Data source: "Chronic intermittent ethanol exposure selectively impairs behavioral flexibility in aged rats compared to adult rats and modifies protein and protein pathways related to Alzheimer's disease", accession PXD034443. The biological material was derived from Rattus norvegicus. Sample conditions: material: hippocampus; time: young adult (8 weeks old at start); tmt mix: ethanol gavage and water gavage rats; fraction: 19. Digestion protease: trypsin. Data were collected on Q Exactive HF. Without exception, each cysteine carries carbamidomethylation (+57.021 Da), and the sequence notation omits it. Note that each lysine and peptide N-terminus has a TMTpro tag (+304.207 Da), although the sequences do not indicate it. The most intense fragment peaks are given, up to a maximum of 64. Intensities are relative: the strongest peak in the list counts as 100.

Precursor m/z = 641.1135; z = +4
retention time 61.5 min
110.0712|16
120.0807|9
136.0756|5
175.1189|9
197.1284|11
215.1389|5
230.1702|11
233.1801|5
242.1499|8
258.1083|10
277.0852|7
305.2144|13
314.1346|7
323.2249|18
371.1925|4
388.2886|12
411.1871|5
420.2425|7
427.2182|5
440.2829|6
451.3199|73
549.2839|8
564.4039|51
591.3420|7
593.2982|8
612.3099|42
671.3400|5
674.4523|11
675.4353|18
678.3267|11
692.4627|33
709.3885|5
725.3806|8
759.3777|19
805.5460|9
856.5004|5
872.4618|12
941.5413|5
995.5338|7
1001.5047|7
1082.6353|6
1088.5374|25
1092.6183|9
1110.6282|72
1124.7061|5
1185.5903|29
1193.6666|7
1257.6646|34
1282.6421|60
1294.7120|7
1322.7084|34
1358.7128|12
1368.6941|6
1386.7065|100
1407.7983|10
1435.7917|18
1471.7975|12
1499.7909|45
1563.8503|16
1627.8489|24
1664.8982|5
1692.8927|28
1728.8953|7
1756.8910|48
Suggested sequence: DEEKM[+15.9949]ELQEIQLK
How sure: uncertain, 50%
Not ruled out: DEEKM[+15.9949]EIQEIQLK (uncertain, 50%)
These differ only by I and L, which have the same mass.
Neutral mass: 2560.425 Da
Annotated peaks, taking the likeliest candidate: 242.1499 = LQ internal; 258.1083 = QE internal; 277.0852 = M[+15.9949]E internal; 305.2144 = intact tag; 371.1925 = ELQ internal; 420.2425 = b1; 451.3199 = y1; 549.2839 = b2; 564.4039 = y2; 674.4523 = y3-H2O; 675.4353 = y3-NH3; 678.3267 = b3; 692.4627 = y3; 709.3885 = EKM[+15.9949] internal; 805.5460 = y4; 1082.6353 = a4; 1092.6183 = b4-H2O; 1110.6282 = b4; 1193.6666 = b5-CH4SO; 1257.6646 = b5; 1322.7084 = b6-CH4SO; 1358.7128 = a6; 1368.6941 = b6-H2O; 1386.7065 = b6; 1435.7917 = b7-CH4SO; 1471.7975 = a7; 1499.7909 = b7; 1563.8503 = b8-CH4SO; 1627.8489 = b8; 1692.8927 = b9-CH4SO; 1728.8953 = a9; 1756.8910 = b9